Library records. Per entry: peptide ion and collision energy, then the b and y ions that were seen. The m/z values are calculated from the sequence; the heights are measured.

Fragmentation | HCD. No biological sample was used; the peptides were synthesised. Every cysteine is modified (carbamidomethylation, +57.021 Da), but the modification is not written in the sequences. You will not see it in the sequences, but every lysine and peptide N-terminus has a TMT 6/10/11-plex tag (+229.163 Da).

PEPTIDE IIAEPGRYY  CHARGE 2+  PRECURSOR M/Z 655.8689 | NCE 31
182.081 40 y1
343.254 410 b1
345.145 100 y2
456.338 260 b2
483.800 440 b7++
501.246 20 y3
527.375 230 b3
558.267 10 y4
565.332 100 b8++
655.320 999 y5
753.471 20 b5
784.362 90 y6
810.492 60 b6
855.400 300 y7
968.484 639 y8

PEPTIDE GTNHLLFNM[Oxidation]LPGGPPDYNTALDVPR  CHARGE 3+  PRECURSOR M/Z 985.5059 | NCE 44
175.119 250 y1
272.172 210 y2
287.192 40 b1
320.174 859 b4++
371.240 360 y3
376.716 340 b5++
388.239 100 b2
433.258 130 b6++
486.267 40 y4
502.282 999 b3
506.793 20 b7++
563.814 30 b8++
599.351 20 y5
637.332 10 b9++
639.341 789 b4
670.388 40 y6
752.425 220 b5
771.436 30 y7
865.509 80 b6
885.479 30 y8
1012.578 20 b7
1048.542 90 y9
1126.621 40 b8
1163.569 20 y10
1260.622 30 y11
1568.770 20 y15

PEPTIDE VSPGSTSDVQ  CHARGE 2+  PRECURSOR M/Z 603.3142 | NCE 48
147.076 862 y1
246.145 84 y2
329.239 715 b1
416.271 999 b2
570.345 505 b4
657.377 273 b5
758.425 42 b6
845.457 21 b7
960.484 158 b8

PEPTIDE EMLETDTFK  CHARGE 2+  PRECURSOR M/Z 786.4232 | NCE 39
359.213 999 b1
376.276 519 y1
490.253 579 b2
523.344 180 y2
603.337 240 b3
624.392 360 y3
732.380 220 b4
739.419 70 y4
833.428 40 b5
840.466 100 y5
948.455 220 b6
969.509 70 y6
1049.502 50 b7
1082.593 40 y7
1196.571 20 b8
1213.634 40 y8

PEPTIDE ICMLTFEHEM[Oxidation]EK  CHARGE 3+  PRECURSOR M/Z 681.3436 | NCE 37
343.254 322 b1
376.276 821 y1
459.731 289 y5++
503.285 411 b2
505.318 555 y2
631.317 444 b8++
634.325 644 b3
652.354 211 y3
695.838 289 b9++
781.396 244 y4
848.457 877 b5
918.455 100 y5
995.526 422 b6
1124.568 999 b7